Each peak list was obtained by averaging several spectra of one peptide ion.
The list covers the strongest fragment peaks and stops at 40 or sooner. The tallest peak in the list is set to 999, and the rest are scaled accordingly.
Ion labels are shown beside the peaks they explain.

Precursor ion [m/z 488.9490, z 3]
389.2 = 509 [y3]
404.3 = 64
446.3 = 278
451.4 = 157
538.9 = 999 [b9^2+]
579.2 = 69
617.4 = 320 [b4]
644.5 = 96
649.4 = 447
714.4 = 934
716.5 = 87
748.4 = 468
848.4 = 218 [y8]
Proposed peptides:
1) (itraq8)-AGALGDSVTITR [tentative]

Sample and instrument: The sample is from Arabidopsis thaliana. The spectra were recorded with CID fragmentation. Fragment m/z values are accurate only to about 0.5.